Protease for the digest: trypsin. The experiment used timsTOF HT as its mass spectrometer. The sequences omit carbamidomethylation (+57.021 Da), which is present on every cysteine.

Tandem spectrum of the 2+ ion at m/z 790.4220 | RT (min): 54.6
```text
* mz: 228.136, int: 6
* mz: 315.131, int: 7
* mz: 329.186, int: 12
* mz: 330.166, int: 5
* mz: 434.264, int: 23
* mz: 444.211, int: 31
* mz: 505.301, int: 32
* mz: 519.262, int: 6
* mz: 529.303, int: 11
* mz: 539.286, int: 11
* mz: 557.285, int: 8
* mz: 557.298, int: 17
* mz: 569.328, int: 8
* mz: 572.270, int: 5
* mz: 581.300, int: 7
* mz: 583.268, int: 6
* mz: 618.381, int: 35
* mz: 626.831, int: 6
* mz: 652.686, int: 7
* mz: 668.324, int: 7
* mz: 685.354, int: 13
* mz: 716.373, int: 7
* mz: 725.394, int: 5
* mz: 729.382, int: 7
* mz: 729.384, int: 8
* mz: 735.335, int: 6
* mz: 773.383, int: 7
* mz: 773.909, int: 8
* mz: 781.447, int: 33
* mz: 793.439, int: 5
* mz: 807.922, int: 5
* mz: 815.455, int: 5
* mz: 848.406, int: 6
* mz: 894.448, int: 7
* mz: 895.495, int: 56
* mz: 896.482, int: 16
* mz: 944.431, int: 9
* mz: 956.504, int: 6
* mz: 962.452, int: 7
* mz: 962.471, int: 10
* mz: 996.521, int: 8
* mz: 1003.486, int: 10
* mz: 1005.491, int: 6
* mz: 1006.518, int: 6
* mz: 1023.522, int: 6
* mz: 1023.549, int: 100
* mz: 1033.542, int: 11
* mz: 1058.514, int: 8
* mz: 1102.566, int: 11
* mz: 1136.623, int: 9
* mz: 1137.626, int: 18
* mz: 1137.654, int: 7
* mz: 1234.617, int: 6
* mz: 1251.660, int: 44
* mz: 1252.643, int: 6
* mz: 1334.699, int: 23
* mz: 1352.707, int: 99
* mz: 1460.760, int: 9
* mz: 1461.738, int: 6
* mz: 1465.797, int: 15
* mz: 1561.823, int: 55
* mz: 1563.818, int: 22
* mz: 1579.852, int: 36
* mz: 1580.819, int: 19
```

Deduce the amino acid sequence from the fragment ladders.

With a charge of 2+, the precursor at m/z 790.4220 amounts to 1578.829 Da as a neutral molecule.

Reading from the C-terminal end, the y series starts at water plus a proton (19.018):
y(n) 434.264: +415.246 = residues left unassigned
y(n) 505.301: +71.037 = A
y(n) 618.381: +113.080 = L/I
y(n) 781.447: +163.066 = Y
y(n) 895.495: +114.048 = N
y(n) 1023.549: +128.054 = Q
y(n) 1136.623: +113.074 = L/I
y(n) 1251.660: +115.037 = D
y(n) 1352.707: +101.047 = T
y(n) 1465.797: +113.090 = L/I
MH+ - last y ion: 114.04 = N

Series: b; read from: N-terminus; start: a proton (1.007):
b2 228.136: +227.129 = perhaps A + R, or L/I + N, or Q + V (order unknown)
b3 329.186: +101.050 = T
b4 444.211: +115.025 = D
b5 557.298: +113.087 = L/I
b6 685.354: +128.056 = Q
b8 962.452: +277.098 = perhaps N + Y (order unknown)

Putting the steps together: NLTDLQNYLA(415.246 Da). This is not a full sequence. Any L could be I.

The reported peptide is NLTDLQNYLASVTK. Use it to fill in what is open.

- SVTK: calculated 415.243, observed 415.246
The whole peptide comes to 1578.825 Da, against 1578.829 measured.

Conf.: secure
Annotation:
y9	1023.549
y12	1352.707
y8	895.495
y11	1251.660
y6	618.381
y7	781.447
y5	505.301
b4	444.211
y4	434.264
y12-H2O	1334.699
b5	557.298
y13	1465.797
b6	685.354
b3	329.186
b5-H2O	539.286
a5	529.303
y10	1136.623
b9-NH3	1058.514
b6-NH3	668.324
b8	962.452
b2	228.136
LQNY internal	519.262
y9-NH3	1006.518
y11-NH3	1234.617
LTD internal	330.166